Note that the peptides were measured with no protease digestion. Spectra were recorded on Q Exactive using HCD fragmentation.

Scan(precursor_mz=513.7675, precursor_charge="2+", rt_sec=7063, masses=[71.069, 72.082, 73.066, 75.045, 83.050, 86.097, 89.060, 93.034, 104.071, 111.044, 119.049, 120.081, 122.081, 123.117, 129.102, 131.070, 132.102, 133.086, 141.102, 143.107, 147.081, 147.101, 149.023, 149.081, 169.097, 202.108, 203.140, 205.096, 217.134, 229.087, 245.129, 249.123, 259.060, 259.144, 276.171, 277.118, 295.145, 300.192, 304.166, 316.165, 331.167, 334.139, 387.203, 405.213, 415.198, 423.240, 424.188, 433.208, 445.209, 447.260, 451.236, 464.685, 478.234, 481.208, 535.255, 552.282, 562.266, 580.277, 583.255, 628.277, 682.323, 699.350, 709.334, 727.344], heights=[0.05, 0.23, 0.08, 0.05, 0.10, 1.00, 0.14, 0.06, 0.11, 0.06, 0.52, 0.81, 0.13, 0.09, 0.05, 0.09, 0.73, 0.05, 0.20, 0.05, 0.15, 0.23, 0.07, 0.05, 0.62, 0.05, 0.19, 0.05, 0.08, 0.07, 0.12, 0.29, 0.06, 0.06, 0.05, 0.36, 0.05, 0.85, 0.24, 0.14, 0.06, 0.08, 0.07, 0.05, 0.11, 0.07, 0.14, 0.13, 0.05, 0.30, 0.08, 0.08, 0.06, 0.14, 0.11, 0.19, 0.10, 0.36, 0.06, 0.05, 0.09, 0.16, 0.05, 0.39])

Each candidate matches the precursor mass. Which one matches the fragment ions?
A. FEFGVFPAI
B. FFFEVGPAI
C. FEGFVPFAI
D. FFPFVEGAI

A; FEFGVFPAI.

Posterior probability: 99%
Fragment matches: 86.097 -> immonium L/I, 300.192 -> y3, 120.081 -> immonium F, 132.102 -> y1, 169.097 -> internal PA, 727.344 -> b6, 580.277 -> b5, 277.118 -> b2, 447.260 -> y4, 249.123 -> a2, 304.166 -> internal FGV, 72.082 -> immonium V, 141.102 -> internal PA-CO, 203.140 -> y2, 552.282 -> a5, 699.350 -> a6, 481.208 -> b4, 316.165 -> internal FPA, 424.188 -> b3, 433.208 -> internal EFGV, 245.129 -> internal FP, 562.266 -> b5-H2O, 334.139 -> internal EFG, 451.236 -> internal FGVF, 217.134 -> internal FP-CO, 205.096 -> internal FG, 709.334 -> b6-H2O